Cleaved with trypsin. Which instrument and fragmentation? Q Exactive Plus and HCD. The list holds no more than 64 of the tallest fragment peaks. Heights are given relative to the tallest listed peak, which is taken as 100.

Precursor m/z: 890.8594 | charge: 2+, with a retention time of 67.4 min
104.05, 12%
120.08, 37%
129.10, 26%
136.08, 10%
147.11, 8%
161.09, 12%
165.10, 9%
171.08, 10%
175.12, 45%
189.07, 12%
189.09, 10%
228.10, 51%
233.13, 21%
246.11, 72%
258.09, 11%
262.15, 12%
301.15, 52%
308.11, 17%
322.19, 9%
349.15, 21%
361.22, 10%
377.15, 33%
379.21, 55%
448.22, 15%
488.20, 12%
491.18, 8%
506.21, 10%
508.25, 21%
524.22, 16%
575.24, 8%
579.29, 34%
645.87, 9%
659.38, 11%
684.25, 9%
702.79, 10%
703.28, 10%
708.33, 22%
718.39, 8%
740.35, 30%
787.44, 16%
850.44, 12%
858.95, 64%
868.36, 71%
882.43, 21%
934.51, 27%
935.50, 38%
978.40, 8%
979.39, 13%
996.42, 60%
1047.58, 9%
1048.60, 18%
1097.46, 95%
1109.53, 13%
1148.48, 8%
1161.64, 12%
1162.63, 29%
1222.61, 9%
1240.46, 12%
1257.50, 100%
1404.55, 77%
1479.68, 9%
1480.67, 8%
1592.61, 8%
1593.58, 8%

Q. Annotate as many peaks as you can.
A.
- y1, 175.12
- y2, 322.19
- y3, 379.21
- y4, 508.25
- y5, 579.29
- y6, 708.33
- y7, 868.36
- y8, 996.42
- y9, 1097.46
- y10, 1257.50
- y11, 1404.55
- y11++, 702.79
- b2, 189.09
- b3, 246.11
- b4, 377.15
- b5, 524.22
- b6, 684.25
- y8-H2O, 978.40
- y8-NH3, 979.39
- y10-NH3, 1240.46
- b2-H2O, 171.08
- b3-H2O, 228.10
- b5-H2O, 506.21
- a2, 161.09
- a4, 349.15
- int GM, 189.07
- int FC[+57.0215], 308.11
- imm. M, 104.05
- imm. F, 120.08

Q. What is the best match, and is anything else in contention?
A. STGMFC[+57.0215]TQC[+57.0215]EAEGFR
Certainty: confident, 99%
Other possibilities: n/a